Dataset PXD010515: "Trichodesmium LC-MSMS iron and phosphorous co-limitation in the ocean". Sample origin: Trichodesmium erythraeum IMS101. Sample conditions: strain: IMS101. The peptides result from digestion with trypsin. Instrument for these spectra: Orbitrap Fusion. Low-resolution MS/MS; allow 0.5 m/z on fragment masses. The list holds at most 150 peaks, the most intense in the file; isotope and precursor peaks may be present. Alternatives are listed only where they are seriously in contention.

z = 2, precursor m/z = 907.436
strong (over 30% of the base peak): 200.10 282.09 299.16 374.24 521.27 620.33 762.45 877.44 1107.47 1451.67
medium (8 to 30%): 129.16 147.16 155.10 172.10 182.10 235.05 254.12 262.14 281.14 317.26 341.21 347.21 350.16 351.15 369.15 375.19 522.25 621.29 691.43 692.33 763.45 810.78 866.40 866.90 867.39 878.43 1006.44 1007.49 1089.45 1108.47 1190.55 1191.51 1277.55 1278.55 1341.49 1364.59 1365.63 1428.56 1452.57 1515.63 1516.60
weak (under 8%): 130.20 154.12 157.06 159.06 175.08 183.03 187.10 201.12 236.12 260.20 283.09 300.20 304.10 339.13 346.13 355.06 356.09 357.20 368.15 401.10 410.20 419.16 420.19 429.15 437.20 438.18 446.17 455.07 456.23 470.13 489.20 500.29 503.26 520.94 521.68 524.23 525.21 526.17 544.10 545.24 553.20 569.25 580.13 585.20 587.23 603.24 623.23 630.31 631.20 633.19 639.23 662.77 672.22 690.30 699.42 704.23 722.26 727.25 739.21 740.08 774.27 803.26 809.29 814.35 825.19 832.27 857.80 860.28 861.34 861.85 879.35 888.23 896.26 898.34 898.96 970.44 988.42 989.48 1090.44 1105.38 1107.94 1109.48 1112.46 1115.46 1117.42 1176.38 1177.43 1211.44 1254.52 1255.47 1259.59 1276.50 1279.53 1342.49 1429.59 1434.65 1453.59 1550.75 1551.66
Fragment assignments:
y1	147.16
y2	260.20
y3	317.26
y4	374.24
y5	521.27
y6	620.33
y7	691.43
y8	762.45
y9	877.44
y10	1006.44
y11	1107.47
y12	1254.52
y13	1341.49
y14	1428.56
y15	1515.63
b2	200.10
b3	299.16
y1-H2O	129.16
y4-NH3	357.20
y5-H2O	503.26
y10-H2O	988.42
y11-H2O	1089.45
b2-H2O	182.10
b3-H2O	281.14
b3-NH3	282.09
b4-H2O	368.15
b4-NH3	369.15
b7-NH3	690.30
b11-H2O	1105.38
b12-H2O	1176.38
b13-NH3	1276.50
a2	172.10
y4 iso1	375.19
y6 iso1	621.29
y7 iso1	692.33
y8 iso1	763.45
y9 iso1	878.43
y10 iso1	1007.49
y12 iso1	1255.47
y13 iso1	1342.49
y14 iso1	1429.59
y15 iso1	1516.60
What it could be:
  QAVSSSM[+15.9949]TEDAAVFGGLK: almost certain, 99%
Modifications: oxidation on M7; Elemental formula: C76H124N20O29S; Theoretical neutral mass: 1812.8564 Da; Explained intensity: 53%; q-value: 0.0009; Species: Trichodesmium erythraeum; Neutral mass: 1812.857 Da; Order not shown by the fragments: Q1-A2